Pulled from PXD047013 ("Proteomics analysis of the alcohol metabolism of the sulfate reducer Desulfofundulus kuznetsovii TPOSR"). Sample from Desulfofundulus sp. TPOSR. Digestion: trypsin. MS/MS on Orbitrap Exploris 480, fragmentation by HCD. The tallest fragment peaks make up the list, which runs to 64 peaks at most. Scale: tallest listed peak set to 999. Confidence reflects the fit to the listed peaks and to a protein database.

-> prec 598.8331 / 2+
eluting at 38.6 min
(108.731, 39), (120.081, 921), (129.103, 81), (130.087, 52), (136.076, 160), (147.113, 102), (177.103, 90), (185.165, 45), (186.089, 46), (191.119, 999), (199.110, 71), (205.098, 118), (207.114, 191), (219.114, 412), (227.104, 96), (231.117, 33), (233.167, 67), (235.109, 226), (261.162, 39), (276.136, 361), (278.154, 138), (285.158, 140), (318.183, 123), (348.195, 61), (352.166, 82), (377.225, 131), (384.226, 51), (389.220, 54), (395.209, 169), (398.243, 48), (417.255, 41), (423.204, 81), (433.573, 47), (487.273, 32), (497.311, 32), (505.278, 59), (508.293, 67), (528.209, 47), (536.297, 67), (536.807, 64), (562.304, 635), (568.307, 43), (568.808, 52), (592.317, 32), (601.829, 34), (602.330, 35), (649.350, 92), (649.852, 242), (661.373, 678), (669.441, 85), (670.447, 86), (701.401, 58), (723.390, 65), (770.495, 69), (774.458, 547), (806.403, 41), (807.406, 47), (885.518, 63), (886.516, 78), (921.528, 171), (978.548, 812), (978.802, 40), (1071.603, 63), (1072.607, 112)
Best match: AFGFLVGQVMK
Estimated confidence: 99%
Mods: none
Calculated monoisotopic mass: 1195.6424 Da
Matched intensity: 73%
Source protein: Aspartyl/glutamyl-tRNA(Asn/Gln) amidotransferase subunit B (gatB, A0A1M6ITQ7)
Residues: 449-459
Residues whose order the peaks leave open: A1-F2
Peak annotations: 191.12 a2+, 120.08 imm. F, 978.55 y9+, 661.37 y6+, 562.30 y5+, 774.46 y7+, 219.11 b2+, 276.14 b3+, 921.53 y8+, 395.21 a4+, 285.16 VGQ internal, 278.15 y2+, 377.23 y3+, 318.18 GFL internal, 205.10 FG internal, 147.11 y1+, 177.10 FG-CO internal, 352.17 FGF internal, 129.10 y1-H2O+, 423.20 b4+, 233.17 FL-CO internal, 505.28 y4+, 130.09 y1-NH3+, 384.23 VGQV internal, 398.24 LVGQ internal, 186.09 GQ internal, 261.16 FL internal, 231.12 VM internal, 487.27 y4-H2O+
Probably mixed in: AYLFPEWDTPIKVGR (3+), giving 235.11 b2+, 348.20 b3+, 592.32 b5+, 669.44 y6+, 770.50 y7+, 885.52 y8+, 1071.60 y9+